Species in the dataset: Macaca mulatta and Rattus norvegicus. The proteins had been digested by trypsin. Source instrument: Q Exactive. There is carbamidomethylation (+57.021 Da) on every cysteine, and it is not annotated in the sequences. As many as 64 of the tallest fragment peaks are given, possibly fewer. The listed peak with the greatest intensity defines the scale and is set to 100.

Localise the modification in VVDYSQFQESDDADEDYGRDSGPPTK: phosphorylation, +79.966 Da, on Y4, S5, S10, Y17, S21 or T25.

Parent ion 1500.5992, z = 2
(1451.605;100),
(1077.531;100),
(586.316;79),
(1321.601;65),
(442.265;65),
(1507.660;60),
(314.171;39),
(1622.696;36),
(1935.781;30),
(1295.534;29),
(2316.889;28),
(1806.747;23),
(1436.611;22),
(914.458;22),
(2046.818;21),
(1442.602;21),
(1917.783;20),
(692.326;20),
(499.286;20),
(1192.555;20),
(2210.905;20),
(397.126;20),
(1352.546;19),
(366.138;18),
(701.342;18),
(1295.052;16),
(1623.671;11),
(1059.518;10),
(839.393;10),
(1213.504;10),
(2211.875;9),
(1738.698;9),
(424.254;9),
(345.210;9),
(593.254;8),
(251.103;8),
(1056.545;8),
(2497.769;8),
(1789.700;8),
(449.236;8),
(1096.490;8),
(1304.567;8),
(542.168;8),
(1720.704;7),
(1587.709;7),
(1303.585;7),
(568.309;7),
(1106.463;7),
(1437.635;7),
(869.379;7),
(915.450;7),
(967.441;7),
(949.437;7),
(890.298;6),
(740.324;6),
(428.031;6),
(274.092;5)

The modification is placed on S10, which gives VVDYSQFQES(ph)DDADEDYGRDSGPPTK. Modification at S10 explains b6+ at 692.326, b7+ at 839.393 and b9+ at 1096.490; modification at S5 does not. Agreement with b6+ at 692.326, b7+ at 839.393 and b9+ at 1096.490 is found for S10 but not for Y4. The ions y10+ at 1077.531, y12+ at 1321.601 and y14+ at 1507.660 fit S10 and not Y17.

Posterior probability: 90%
Explained peaks: 345.210 [y3+]; 442.265 [y4+]; 499.286 [y5+]; 586.316 [y6+]; 701.342 [y7+]; 914.458 [y9+]; 1077.531 [y10+]; 1192.555 [y11+]; 1321.601 [y12+]; 1436.611 [y13+]; 1507.660 [y14+]; 1622.696 [y15+]; 314.171 [b3+]; 692.326 [b6+]; 839.393 [b7+]; 967.441 [b8+]; 1096.490 [b9+]; 424.254 [y4-H2O+]; 568.309 [y6-H2O+]; 1059.518 [y10-H2O+]; 1303.585 [y12-H2O+]; 1304.567 [y12-NH3+]; 1720.704 [y16-NH3+]; 1806.747 [y17-H3PO4+]; 1935.781 [y18-H3PO4+]; 2210.905 [y20-H3PO4+]; 1213.504 [y22-H3PO4++]; 1295.052 [y23-H3PO4++]; 1352.546 [y24-H3PO4++]; 949.437 [b8-H2O+]; 2316.889 [b20-H3PO4+]; 1451.605 [precursor-H3PO4++]; 251.103 [YS internal]